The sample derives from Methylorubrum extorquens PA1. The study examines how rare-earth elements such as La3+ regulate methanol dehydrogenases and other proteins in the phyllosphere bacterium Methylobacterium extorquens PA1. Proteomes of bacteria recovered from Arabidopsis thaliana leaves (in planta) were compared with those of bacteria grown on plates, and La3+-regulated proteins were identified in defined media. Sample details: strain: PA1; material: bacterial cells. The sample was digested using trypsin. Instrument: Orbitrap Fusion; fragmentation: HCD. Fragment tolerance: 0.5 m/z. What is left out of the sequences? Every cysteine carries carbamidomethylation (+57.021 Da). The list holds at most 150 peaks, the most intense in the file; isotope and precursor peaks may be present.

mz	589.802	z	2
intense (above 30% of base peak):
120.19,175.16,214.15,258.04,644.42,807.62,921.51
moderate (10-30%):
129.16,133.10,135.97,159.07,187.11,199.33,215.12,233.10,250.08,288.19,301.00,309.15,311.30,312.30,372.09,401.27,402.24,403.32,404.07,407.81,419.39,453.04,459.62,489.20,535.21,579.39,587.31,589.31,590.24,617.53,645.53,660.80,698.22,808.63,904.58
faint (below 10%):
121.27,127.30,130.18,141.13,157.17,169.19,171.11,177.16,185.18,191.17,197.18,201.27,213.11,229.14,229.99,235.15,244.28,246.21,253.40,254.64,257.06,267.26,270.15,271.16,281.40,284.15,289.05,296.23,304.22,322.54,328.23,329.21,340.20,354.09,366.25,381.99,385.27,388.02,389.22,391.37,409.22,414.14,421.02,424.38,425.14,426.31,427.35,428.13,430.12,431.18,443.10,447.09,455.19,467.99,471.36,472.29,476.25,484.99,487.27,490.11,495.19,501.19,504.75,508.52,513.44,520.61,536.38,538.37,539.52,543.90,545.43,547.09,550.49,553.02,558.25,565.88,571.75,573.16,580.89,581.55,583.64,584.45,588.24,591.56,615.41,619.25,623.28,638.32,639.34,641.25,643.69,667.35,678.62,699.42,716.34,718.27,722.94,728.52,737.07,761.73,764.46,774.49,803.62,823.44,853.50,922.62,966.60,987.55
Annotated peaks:
175.16 y1
288.19 y2
401.27 y3
587.31 y4
644.42 y5
807.62 y6
921.51 y7
258.04 b2
372.09 b3
535.21 b4
270.15 y2-H2O
271.16 y2-NH3
354.09 b3-H2O
135.97 Y immonium
536.38 b4 iso1
588.24 y4 iso1
645.53 y5 iso1
808.63 y6 iso1
922.62 y7 iso1
Interpretation: [Carbamyl]-DVNYGWLLR (90%)
Modifications: carbamylation on the N-terminus; Molecular formula: C54H79N15O15; Calculated monoisotopic mass: 1177.5880 Da; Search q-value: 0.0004; Precursor neutral mass: 1177.589 Da